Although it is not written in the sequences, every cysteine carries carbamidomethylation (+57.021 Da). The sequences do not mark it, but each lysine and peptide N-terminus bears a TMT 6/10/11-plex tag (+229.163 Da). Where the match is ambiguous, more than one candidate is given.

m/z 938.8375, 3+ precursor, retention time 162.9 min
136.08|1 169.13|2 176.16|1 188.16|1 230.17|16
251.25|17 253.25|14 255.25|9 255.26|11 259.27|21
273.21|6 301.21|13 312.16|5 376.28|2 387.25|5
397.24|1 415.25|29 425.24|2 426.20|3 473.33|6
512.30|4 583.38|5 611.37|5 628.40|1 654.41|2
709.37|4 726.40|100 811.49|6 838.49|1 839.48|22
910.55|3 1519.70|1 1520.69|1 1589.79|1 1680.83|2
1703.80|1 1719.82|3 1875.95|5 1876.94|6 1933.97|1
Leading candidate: ANPVDLVPVSETEIQATYYPK with a sodium ion in place of a proton (+21.982 Da) (unlocalised)
Confidence in the match: probable, 90%
Measured neutral mass: 2813.491 Da
Assignments: 136.08 = imm. Y, 230.17 = tag ion, 273.21 = a_1, 301.21 = b_1, 312.16 = int PVD, 376.28 = y_1, 387.25 = a_2, 397.24 = b_2-H2O, 415.25 = b_2, 425.24 = int PVDL, 426.20 = int NPVD, 473.33 = y_2, 512.30 = b_3, 583.38 = a_4, 611.37 = b_4, 709.37 = b_5-NH3, 726.40 = b_5, 811.49 = a_6, 839.48 = b_6, 1680.83 = y_12, 1876.94 = y_14

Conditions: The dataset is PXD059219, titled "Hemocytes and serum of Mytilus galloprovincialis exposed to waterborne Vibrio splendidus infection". The biological material was derived from Mytilus galloprovincialis. Mediterranean mussels were challenged with waterborne Vibrio splendidus for 24 hours and hemolymph proteomes were compared with unchallenged controls. Hemocytes and serum were analysed separately, each as a TMT 10-plex of 5 control and 5 infected pools, fractionated into 8 high-pH fractions. Sample conditions: run type: fraction series; material: hemocytes; tmt mix: 5 control and 5 Vibrio splendidus infected pools; fraction: high pH fraction 5. The peptides result from digestion with trypsin. Instrument used: LTQ Orbitrap Elite.